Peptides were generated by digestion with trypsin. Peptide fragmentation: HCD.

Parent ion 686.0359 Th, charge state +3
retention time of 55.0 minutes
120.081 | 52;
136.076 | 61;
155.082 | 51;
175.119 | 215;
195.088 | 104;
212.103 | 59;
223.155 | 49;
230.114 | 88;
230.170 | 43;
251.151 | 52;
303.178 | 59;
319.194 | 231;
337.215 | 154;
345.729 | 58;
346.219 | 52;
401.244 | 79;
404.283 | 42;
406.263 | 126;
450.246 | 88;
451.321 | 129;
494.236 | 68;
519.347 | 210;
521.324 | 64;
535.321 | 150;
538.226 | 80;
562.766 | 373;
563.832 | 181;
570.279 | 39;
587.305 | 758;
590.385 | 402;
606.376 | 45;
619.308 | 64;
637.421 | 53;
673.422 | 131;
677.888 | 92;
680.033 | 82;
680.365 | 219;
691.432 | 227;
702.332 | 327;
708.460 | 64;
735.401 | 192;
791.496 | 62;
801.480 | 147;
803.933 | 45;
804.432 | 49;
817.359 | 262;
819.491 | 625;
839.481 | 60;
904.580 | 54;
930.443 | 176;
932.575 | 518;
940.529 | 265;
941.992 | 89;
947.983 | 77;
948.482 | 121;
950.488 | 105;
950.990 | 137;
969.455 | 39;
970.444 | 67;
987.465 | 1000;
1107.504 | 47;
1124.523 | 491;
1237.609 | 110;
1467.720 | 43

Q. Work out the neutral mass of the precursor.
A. Result 2055.086 Da; calc: (m/z − 1.00728) × 3.

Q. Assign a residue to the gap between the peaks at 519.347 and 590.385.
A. Subtraction gives 71.038, which matches the residue mass of alanine (A) (71.037).

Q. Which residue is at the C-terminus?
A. Residue: arginine (R).

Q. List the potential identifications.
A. [TMTpro]-TLATQLHGIDDHFQR - confident, 99%

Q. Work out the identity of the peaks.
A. F immonium at 120.081; y1 at 175.119; internal HG at 195.088; internal TQ-H2O at 212.103; internal LH-CO at 223.155; internal TQ at 230.114; internal LH at 251.151; y2 at 303.178; b1 at 406.263; y3 at 450.246; y8²⁺ at 494.236; b2 at 519.347; b7²⁺ at 535.321; y9²⁺ at 562.766; b8²⁺ at 563.832; y4-NH3 at 570.279; y4 at 587.305; b3 at 590.385; y10²⁺ at 619.308; b4-H2O at 673.422; b10²⁺ at 677.888; prec-H2O³⁺ at 680.033; prec-NH3³⁺ at 680.365; b4 at 691.432; y5 at 702.332; b11²⁺ at 735.401; a5 at 791.496; b5-H2O at 801.480; b12²⁺ at 803.933; b12²⁺ 13C at 804.432; y6 at 817.359; b5 at 819.491; a6 at 904.580; y7 at 930.443; b6 at 932.575; y8-H2O at 969.455; y8-NH3 at 970.444; y8 at 987.465; y9-NH3 at 1107.504; y9 at 1124.523; y10 at 1237.609

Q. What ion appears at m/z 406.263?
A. The signal at m/z 406.263 is annotated b1: the first residue (T), charge 1+.

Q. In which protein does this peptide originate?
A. Glypican-1 (Gpc1, Q9QZF2), residues 99 to 113.

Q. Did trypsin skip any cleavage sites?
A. Missed sites: 0.